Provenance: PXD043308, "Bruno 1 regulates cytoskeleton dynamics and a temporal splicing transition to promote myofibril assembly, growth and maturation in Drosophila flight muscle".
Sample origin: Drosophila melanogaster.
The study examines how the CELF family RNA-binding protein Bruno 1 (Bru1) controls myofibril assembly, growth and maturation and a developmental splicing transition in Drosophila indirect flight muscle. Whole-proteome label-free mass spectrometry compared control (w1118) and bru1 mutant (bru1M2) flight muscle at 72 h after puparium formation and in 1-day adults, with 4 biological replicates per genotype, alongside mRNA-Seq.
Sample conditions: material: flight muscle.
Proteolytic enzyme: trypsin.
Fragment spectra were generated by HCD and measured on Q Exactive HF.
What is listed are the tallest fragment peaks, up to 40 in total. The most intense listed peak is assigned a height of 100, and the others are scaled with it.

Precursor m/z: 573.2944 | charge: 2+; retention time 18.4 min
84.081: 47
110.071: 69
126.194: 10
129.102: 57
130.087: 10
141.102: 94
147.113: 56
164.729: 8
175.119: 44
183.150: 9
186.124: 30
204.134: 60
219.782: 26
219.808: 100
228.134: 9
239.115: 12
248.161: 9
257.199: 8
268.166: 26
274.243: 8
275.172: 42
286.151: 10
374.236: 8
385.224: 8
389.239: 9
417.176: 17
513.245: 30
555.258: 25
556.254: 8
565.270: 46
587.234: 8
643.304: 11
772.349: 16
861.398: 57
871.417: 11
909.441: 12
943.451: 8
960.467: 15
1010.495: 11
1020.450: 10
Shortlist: {"K(+57.02)VGEGDEVAGK": "85%", "(+57.02)-KVGEGDEVAGK": "5%"}
Elemental formula: C47H80N14O19
Error: +1.6 ppm
Bonds covered: 7 of 10
Organism: Drosophila melanogaster
Observed mass: 1144.574 Da
Fragment assignments (first sequence):
m/z 147.11: y1
m/z 204.13: y2
m/z 275.17: y3
m/z 374.24: y4
m/z 861.40: y9
m/z 960.47: y10
m/z 643.30: b6
m/z 772.35: b7
m/z 871.42: b8
m/z 129.10: y1-H2O
m/z 130.09: y1-NH3
m/z 186.12: y2-H2O
m/z 268.17: b2-NH3
m/z 257.20: a2
m/z 228.13: internal VAG
m/z 84.08: Imm-K-NH3